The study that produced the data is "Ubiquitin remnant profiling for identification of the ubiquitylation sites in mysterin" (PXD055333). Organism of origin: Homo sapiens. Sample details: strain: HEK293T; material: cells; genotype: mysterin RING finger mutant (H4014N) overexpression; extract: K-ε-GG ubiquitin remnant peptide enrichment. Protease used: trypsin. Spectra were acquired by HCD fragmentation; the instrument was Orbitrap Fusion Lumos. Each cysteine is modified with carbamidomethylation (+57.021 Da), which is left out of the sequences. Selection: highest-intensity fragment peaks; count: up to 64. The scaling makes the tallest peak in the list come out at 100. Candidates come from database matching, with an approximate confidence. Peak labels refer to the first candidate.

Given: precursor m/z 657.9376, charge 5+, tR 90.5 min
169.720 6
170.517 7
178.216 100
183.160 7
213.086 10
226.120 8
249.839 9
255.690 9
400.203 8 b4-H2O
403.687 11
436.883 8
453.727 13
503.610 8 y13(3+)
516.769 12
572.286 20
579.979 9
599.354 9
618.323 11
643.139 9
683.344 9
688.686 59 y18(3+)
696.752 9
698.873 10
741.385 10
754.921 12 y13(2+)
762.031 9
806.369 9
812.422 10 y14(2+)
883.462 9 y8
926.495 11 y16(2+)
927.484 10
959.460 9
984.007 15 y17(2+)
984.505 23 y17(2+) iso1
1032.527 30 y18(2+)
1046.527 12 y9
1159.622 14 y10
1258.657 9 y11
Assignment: QAFAK(+114.04)VFNTTPDDLDLHVIYDVSHNIAK
Estimated probability: 0.90
Other possibilities: n/a
Mods: a diglycine remnant of ubiquitin on K5; Elemental formula: C148H225N39O46; Mass error: +1.5 ppm; Bond coverage: 9 of 27; Source protein: RNA-splicing ligase RtcB homolog (RTCB, Q9Y3I0); Location: 330-357; Protein's organism: Homo sapiens; Measured neutral mass: 3284.652 Da; Residues the ladder does not order: Q1-T10, D13-L14, L16-H17, D21-K28